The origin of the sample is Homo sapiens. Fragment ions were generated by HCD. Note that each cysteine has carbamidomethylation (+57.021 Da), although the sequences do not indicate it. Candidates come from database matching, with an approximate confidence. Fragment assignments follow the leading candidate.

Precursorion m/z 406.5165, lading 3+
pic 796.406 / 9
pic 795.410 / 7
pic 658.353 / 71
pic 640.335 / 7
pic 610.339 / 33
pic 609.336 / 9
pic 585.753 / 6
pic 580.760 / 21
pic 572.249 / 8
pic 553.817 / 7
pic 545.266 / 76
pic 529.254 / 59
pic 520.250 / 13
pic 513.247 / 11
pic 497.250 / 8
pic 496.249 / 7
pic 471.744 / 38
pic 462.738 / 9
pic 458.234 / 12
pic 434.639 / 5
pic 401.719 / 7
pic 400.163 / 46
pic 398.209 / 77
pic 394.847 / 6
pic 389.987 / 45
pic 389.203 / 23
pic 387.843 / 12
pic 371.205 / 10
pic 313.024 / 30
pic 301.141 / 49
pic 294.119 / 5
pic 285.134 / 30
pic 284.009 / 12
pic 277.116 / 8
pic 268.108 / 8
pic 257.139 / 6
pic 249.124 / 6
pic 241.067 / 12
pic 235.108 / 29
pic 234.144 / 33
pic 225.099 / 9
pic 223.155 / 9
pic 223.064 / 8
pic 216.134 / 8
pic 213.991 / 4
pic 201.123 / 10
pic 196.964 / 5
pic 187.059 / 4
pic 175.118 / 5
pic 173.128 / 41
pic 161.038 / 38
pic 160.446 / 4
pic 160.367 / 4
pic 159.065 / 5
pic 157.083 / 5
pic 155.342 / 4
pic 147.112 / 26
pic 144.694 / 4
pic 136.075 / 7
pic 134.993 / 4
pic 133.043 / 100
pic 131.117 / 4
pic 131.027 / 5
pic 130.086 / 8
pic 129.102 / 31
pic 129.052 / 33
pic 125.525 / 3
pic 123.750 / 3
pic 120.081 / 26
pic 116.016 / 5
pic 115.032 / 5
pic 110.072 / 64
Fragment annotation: {"147.112": "y1", "234.144": "y2", "371.205": "y3", "458.234": "y4", "545.266": "y5", "658.353": "y6", "795.410": "y7", "398.209": "y7²⁺", "471.744": "y8²⁺", "529.254": "y9²⁺", "129.102": "y1-H2O", "130.086": "y1-NH3", "216.134": "y2-H2O", "640.335": "y6-H2O", "389.203": "y7-H2O²⁺", "462.738": "y8-H2O²⁺", "520.250": "y9-H2O²⁺", "133.043": "a1", "173.128": "int(IS-CO)", "201.123": "int(IS)", "225.099": "int(SH)", "257.139": "int(FH-CO)", "285.134": "int(FH)", "400.163": "int(DFH)", "513.247": "int(DFHI)", "110.072": "imm(H)", "120.081": "imm(F)"}
Putative IDs:
#1 CDFHISSHSK - 99%
Formula: C51H76N16O17S | Precursor error: -1.5 ppm | Intensity explained: 63% | Measured neutral mass: 1216.528 Da | Order taken from the database: none